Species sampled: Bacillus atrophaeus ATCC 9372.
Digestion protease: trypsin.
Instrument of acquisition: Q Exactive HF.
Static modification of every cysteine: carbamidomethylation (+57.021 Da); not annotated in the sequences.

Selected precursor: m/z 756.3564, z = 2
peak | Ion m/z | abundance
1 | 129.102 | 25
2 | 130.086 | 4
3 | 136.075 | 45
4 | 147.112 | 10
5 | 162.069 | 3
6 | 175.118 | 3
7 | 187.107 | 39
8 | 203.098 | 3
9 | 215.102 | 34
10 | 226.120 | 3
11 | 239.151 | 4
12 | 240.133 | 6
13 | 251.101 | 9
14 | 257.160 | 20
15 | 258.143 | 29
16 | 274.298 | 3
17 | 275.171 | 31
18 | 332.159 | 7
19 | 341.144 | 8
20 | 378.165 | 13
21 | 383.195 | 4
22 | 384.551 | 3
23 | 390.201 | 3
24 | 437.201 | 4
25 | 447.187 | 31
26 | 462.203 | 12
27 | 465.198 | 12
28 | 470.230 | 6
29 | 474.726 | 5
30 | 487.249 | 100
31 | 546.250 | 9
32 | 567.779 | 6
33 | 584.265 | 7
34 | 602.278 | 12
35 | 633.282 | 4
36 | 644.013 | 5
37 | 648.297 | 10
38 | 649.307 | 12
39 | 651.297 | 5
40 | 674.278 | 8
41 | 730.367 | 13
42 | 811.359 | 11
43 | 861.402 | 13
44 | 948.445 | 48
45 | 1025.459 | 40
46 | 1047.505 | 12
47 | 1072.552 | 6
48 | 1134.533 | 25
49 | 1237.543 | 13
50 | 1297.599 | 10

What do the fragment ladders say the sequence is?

Precursor at m/z 756.3564 and 2+, hence neutral mass 1510.698 Da.

The y ladder begins at 19.018 (water plus a proton) and is read from the C-terminus:
y1 147.112: +128.094 = K
y2 275.171: +128.059 = Q
y3 390.201: +115.030 = D
y4 487.249: +97.048 = P
y5 602.278: +115.029 = D
y6 730.367: +128.089 = K
y7 861.402: +131.035 = M
y8 948.445: +87.043 = S
y9 1047.505: +99.060 = V
y10 1134.533: +87.028 = S
y11 1297.599: +163.066 = Y
Last y ion to whole peptide (MH+): 214.11 = tentatively D + V, order unknown

b series | from N-terminus | start H+ (1.007):
b2 215.102: +214.095 = tentatively D + V, order unknown
b3 378.165: +163.063 = Y
b4 465.198: +87.033 = S
b? 651.297: +186.099 = tentatively W, or S + V, order unknown
b? 1025.459: +374.162 = unidentified residues
b? 1237.543: +212.084 = tentatively D + P, order unknown
Remainder from the last b ion to MH+ minus water: 256.15 = tentatively K + Q, order unknown

Result: [214.095]YSVSMKDPDQK, incomplete where a mass is shown.

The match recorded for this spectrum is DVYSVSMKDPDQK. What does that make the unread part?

214.095 = DV (calculated 214.095)
Whole peptide: calculated 1510.697 Da, measured 1510.698.

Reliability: 99%
Peak identities:
- y1-H2O, 129.102
- y1-NH3, 130.086
- imm(Y), 136.075
- y1, 147.112
- a2, 187.107
- b2, 215.102
- int YS, 251.101
- y2-H2O, 257.160
- y2-NH3, 258.143
- y2, 275.171
- int PDQ, 341.144
- b3, 378.165
- y3, 390.201
- a4, 437.201
- b4-H2O, 447.187
- int SMKD, 462.203
- b4, 465.198
- y4-NH3, 470.230
- y8²⁺, 474.726
- y4, 487.249
- b5-H2O, 546.250
- y10²⁺, 567.779
- y5-H2O, 584.265
- y5, 602.278
- b6-H2O, 633.282
- y11²⁺, 649.307
- b6, 651.297
- y6, 730.367
- y7, 861.402
- y8, 948.445
- b9, 1025.459
- y9, 1047.505
- y10, 1134.533
- b11, 1237.543
- y11, 1297.599